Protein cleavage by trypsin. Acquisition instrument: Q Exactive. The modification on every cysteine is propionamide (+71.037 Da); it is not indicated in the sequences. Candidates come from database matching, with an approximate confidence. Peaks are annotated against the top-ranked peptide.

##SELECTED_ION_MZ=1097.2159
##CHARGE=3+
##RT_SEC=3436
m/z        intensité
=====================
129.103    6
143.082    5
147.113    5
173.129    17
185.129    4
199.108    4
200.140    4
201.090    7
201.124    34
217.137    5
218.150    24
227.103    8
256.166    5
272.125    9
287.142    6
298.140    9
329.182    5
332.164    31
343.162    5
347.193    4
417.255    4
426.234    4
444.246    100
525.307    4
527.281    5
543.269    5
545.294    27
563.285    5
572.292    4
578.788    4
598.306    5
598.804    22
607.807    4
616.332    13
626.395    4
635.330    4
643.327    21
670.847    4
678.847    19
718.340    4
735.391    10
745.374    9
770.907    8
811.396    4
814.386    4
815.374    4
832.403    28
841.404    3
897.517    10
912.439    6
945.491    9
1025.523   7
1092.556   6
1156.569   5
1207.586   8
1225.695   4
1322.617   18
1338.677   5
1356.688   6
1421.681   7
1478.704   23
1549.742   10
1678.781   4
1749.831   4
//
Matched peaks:
| m/z | ion |
|---|---|
| 147.113 | y1 +K |
| 218.150 | y2 +A |
| 347.193 | y3 +E |
| 444.246 | y4 +P |
| 545.294 | y5 +T |
| 616.332 | y6 +A |
| 745.374 | y7 +E |
| 945.491 | y9 +LS |
| 1092.556 | y10 +F |
| 1207.586 | y11 +D |
| 1322.617 | y12 +D |
| 1421.681 | y13 +V |
| 1478.704 | y14 +G |
| 1549.742 | y15 +A |
| 1678.781 | y16 +E |
| 1749.831 | y17 +A |
| 201.124 | b2 +TV |
| 332.164 | b3 +M |
| 718.340 | b7 |
| 1356.688 | b14 |
| 129.103 | y1-H2O |
| 200.140 | y2-H2O |
| 329.182 | y3-H2O |
| 426.234 | y4-H2O |
| 527.281 | y5-H2O |
| 1338.677 | b14-H2O |
| 173.129 | a2 |
| 143.082 | AA internal |
| 185.129 | AI internal |
| 199.108 | TP internal |
| 227.103 | PE internal |
| 256.166 | AAI internal |
| 272.125 | AAE internal |
| 298.140 | PEA internal |
| 343.162 | AAEA internal |
| 525.307 | PLTAAA internal |
Top candidate: TVMITGDNPLTAAAIAAEAGVDDFLSEATPEAK, confident, 99%
Calculated mass: 3288.6072 Da
Mass error: +5.7 ppm
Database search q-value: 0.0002
Residues whose order the peaks leave open: T1-V2, I4-D7, N8-A14, I15-A16, L25-S26